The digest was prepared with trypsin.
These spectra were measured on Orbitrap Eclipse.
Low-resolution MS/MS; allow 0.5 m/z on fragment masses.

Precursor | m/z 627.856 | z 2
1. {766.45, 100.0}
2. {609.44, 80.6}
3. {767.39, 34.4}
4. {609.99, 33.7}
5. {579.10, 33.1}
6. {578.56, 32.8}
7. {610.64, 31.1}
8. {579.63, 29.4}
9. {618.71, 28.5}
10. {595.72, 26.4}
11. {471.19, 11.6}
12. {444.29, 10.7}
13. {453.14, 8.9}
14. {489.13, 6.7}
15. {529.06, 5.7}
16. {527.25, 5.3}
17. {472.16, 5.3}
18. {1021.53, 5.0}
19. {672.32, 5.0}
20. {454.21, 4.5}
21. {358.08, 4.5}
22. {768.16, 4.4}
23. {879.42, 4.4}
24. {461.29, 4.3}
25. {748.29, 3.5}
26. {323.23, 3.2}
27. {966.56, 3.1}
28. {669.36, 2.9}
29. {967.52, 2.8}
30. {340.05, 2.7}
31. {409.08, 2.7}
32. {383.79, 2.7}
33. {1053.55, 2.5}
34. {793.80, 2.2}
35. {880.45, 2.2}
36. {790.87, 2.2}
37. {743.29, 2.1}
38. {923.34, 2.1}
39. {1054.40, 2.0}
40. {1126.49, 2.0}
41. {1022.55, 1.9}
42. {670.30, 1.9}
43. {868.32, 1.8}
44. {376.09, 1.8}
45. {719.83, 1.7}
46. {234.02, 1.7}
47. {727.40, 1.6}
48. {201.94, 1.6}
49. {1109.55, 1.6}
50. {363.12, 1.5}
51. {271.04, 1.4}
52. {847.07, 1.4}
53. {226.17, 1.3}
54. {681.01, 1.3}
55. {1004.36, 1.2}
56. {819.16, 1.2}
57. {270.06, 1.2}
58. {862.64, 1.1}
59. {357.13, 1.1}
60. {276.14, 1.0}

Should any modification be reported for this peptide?
No modifications to list.

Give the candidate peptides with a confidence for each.
* SNSSLPPKPISK | 0.99

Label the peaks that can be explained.
- 444.29: y4
- 669.36: y6
- 766.45: y7
- 383.79: y7++
- 879.42: y8
- 966.56: y9
- 1053.55: y10
- 527.25: y10++
- 489.13: b5
- 1021.53: b10
- 358.08: b4-H2O
- 471.19: b5-H2O
- 461.29: a5
- 618.71: precursor-H2O++
- 767.39: y7 M+1
- 1022.55: b10 M+1
- 1054.40: y10 M+1

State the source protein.
PAB1-binding protein 1 (PBP1, P53297), residues 417 to 428.

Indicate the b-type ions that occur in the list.
b5 and b10.

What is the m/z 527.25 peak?
m/z: 527.25 | Ion: y10++ | Description: the last 10 residues (SSLPPKPISK), charge 2+